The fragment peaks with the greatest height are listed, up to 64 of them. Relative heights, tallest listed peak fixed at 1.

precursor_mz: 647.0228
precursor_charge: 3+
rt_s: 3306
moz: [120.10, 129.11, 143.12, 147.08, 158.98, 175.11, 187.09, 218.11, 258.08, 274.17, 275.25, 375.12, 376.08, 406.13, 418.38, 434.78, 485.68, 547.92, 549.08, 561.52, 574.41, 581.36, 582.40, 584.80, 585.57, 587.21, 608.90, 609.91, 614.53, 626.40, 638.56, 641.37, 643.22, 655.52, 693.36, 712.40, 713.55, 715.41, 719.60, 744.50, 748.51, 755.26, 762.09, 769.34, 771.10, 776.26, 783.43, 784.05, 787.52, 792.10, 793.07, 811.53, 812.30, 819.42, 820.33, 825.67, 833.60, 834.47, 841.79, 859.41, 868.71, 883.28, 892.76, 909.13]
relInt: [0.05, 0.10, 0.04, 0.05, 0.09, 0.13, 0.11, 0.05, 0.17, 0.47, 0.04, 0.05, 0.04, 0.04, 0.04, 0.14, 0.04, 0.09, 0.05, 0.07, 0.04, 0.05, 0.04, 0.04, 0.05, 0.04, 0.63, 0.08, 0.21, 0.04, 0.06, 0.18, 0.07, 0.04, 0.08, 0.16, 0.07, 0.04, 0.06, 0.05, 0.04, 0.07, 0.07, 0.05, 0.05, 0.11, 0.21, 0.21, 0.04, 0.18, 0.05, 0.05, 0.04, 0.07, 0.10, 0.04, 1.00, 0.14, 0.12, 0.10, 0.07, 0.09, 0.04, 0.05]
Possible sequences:
1. DAAVGAGFRPERPVIEVR [99%]
Mods: none | Formula: C85H139N27O25 | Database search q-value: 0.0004 | Observed mass: 1938.047 Da | Order taken from the database: G5-R9, P10-E11, P13-E16
Fragment annotation: 120.10 -> imm. F | 158.98 -> a2 | 175.11 -> y1 | 187.09 -> b2 | 258.08 -> b3 | 274.17 -> y2 | 434.78 -> y7++ | 547.92 -> y9++ | 608.90 -> y17+++ | 614.53 -> b12++ | 641.37 -> p-H2O+++ | 712.40 -> y6 | 713.55 -> y6 isotope | 783.43 -> y14-NH3++ or y14-H2O++ | 792.10 -> y14++ | 833.60 -> b16++ | 841.79 -> y15++ | 883.28 -> b17++

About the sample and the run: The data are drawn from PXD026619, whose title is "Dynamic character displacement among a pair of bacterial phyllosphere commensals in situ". The study's record names Rhizobium sp. Leaf68 and Sphingomonas sp. Leaf257. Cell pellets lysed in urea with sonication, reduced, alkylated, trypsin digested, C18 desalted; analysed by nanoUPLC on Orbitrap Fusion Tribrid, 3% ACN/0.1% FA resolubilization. Proteins were subjected to digestion with trypsin. MS/MS on Orbitrap Fusion, fragmentation by HCD. Fragment tolerance: 0.5 m/z.